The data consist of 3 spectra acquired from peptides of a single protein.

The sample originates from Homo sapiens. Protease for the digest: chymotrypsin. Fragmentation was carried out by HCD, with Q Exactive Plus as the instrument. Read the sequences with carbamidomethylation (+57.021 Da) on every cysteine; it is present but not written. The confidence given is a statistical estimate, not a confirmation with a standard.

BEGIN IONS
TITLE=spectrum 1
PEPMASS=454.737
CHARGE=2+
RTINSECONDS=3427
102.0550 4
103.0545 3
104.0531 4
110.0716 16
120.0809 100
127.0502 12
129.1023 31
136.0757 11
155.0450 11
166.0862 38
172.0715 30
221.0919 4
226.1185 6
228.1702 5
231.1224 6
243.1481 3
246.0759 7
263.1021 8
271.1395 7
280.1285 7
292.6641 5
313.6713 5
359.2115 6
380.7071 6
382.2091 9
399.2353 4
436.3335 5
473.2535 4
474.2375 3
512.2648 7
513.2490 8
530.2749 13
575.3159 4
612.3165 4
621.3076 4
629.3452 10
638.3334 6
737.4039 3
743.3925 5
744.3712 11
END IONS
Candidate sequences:
#1 GNVKMVNF (prob. 0.99)
Peak labels: 104.0531: immonium M, 120.0809: immonium F, 155.0450: b2-NH3, 166.0862: y1, 172.0715: b2, 228.1702: int. VK, 243.1481: a3, 263.1021: y2-NH3, 271.1395: b3, 280.1285: y2, 359.2115: int. VKM, 382.2091: b4-NH3, 399.2353: b4, 473.2535: int. NVKM, 512.2648: b5-H2O, 513.2490: b5-NH3, 530.2749: b5, 612.3165: b6-NH3, 621.3076: y5-NH3, 629.3452: b6, 638.3334: y5, 737.4039: y6, 743.3925: b7

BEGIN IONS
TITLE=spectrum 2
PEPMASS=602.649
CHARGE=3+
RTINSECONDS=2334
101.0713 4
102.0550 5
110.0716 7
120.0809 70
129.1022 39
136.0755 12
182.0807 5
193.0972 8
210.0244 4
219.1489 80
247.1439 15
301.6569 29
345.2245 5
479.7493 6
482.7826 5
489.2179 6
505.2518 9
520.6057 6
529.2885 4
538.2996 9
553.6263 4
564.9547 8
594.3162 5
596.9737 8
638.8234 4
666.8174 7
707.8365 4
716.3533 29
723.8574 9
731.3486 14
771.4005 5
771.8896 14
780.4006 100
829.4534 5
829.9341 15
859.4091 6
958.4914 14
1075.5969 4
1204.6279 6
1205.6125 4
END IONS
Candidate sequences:
#1 FVKVRDTTQEPCGRL (prob. 0.99)
Peak labels: 101.0713: immonium Q, 102.0550: immonium E, 120.0809: immonium F, 219.1489: a2, 247.1439: b2, 301.6569: y5 2+, 345.2245: y3, 505.2518: y4, 520.6057: y13 3+, 529.2885: b9-H2O 2+, 538.2996: b9 2+, 553.6263: y14 3+, 596.9737: precursor-NH3 3+, 666.8174: y11 2+, 707.8365: y12-NH3 2+, 716.3533: y12 2+, 731.3486: y6, 771.4005: y13-H2O 2+, 771.8896: y13-NH3 2+, 780.4006: y13 2+, 829.4534: b7-NH3, 829.9341: y14 2+, 859.4091: y7, 1075.5969: b9, 1204.6279: b10

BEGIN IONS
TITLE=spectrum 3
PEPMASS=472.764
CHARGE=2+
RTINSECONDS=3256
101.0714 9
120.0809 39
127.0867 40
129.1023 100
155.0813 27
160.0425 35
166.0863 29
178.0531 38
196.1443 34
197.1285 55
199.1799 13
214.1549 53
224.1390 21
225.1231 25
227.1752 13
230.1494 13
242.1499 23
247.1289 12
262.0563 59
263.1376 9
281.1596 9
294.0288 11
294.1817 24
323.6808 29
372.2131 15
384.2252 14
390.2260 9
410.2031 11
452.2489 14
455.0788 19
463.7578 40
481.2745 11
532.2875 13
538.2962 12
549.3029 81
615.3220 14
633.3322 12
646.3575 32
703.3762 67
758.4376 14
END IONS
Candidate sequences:
#1 QLGPPGTKF (prob. 0.99)
Peak labels: 101.0714: a1, 120.0809: immonium F, 127.0867: int. GP-CO, 155.0813: int. GP, 166.0863: y1, 214.1549: a2, 224.1390: b2-H2O, 225.1231: b2-NH3, 230.1494: int. TK, 242.1499: b2, 281.1596: b3-H2O, 294.1817: y2, 323.6808: y6 2+, 384.2252: int. PGTK, 390.2260: b8 2+, 452.2489: y4, 463.7578: precursor-H2O 2+, 481.2745: int. PPGTK, 532.2875: b6-H2O, 549.3029: y5, 633.3322: b7-H2O, 646.3575: y6, 703.3762: y7

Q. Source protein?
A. Ankyrin-2 (ANK2, Q01484).